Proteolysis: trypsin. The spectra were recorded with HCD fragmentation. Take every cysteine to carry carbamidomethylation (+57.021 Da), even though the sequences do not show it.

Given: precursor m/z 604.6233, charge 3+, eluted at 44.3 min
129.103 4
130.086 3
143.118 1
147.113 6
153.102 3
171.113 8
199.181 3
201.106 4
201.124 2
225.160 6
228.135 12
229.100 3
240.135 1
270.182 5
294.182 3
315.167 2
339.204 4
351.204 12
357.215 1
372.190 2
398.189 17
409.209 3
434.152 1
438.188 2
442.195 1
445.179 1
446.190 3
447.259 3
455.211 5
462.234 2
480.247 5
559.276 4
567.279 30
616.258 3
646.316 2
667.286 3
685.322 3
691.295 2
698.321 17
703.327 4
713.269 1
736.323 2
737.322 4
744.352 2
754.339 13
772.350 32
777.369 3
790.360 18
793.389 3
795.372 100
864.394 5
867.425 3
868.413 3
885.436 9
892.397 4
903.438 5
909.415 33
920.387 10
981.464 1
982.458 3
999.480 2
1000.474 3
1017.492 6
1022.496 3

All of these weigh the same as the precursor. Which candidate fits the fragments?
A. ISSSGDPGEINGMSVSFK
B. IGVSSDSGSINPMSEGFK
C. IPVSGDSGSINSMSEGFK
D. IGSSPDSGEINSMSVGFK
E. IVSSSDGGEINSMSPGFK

Best fit: B
Matched fragment ions of the b and y series: 3 for A, 19 for B, 6 for C, 4 for D and 5 for E.

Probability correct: 99%
Peaks accounted for:
129.103 → y1-H2O
130.086 → y1-NH3
143.118 → a2
147.113 → y1
153.102 → b2-H2O
171.113 → b2
201.106 → PM-CO internal
201.124 → SI internal
228.135 → IN internal
229.100 → PM internal
270.182 → b3
294.182 → y2
315.167 → SIN internal
339.204 → b4-H2O
351.204 → y3
357.215 → b4
372.190 → GSIN internal
398.189 → y7++
445.179 → PMSE internal
455.211 → y8++
462.234 → y4-H2O
480.247 → y4
559.276 → b6
567.279 → y5
685.322 → b8-H2O
698.321 → y6
703.327 → b8
772.350 → b9-H2O
777.369 → y7-H2O
790.360 → b9
795.372 → y7
885.436 → b10-H2O
892.397 → y8-NH3
903.438 → b10
909.415 → y8
999.480 → b11-H2O
1017.492 → b11
1022.496 → y9